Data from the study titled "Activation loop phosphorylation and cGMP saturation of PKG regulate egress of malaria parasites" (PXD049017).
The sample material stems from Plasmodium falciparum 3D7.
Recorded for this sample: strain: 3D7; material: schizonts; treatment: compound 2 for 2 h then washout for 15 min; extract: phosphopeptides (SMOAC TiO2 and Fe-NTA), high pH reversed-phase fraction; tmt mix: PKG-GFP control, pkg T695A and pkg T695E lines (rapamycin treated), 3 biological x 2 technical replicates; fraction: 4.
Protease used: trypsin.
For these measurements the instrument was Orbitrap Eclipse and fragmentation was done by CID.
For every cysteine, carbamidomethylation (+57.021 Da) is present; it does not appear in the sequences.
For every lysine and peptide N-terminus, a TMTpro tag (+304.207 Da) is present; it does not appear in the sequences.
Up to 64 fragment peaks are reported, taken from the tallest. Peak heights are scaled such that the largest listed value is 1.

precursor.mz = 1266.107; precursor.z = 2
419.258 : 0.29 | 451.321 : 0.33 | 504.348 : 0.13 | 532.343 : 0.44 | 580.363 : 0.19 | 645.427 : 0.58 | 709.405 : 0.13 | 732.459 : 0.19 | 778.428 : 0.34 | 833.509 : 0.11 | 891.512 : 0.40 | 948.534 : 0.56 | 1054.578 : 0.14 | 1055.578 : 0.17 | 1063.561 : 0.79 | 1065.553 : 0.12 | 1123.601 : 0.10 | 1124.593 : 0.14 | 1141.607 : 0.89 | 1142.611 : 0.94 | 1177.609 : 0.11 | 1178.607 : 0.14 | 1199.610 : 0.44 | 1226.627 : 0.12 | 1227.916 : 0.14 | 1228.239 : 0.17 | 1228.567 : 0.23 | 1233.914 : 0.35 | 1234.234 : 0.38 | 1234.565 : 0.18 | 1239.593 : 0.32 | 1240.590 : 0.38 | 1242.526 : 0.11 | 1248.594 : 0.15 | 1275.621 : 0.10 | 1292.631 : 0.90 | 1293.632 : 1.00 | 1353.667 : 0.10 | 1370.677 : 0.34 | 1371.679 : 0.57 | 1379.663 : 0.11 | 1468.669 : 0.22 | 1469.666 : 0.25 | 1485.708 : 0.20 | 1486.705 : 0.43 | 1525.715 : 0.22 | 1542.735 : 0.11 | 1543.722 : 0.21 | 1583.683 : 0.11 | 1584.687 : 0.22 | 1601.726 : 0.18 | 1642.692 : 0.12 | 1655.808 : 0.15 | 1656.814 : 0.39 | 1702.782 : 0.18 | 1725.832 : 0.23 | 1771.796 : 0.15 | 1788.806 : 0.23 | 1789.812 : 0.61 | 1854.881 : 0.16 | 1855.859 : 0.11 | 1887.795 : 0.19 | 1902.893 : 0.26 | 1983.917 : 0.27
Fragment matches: y1 (451.321), y2 (580.363), y3 (709.405), y7 (1239.593), y10 (1583.683), b1 (419.258), b2 (532.343), b3 (645.427), b4 (732.459), b5 (833.509), b6 (948.534), b7 (1063.561), b8 (1177.609), b9 (1292.631), b10 (1379.663), b11 (1542.735), b12 (1655.808), y4-H3PO4 (778.428), y5-H3PO4 (891.512), y6-H3PO4 (1054.578), y7-H3PO4 (1141.607), y9-H3PO4 (1370.677), y10-H3PO4 (1485.708), y13-H3PO4 (1788.806), a2 (504.348), y6-H3PO4 M+1 (1055.578), y7-H3PO4 M+1 (1142.611), b8 M+1 (1178.607), y7 M+1 (1240.590), b9 M+1 (1293.632), y10 M+1 (1584.687)
Proposed sequence: NIISTDDNDSYLS(+79.97)EEK
Chance of being right: 0.99
Molecular formula: C92[13C]14H170N21[15N]4O43P; Calculated mass: 2530.1973 Da; Matched intensity: 59%; Bond coverage: 15 of 15; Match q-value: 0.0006; Source protein: SAP domain-containing protein, putative (PF3D7_0912500, C0H535); Residues: 189-204; Species: Plasmodium falciparum; Neutral mass: 2530.199 Da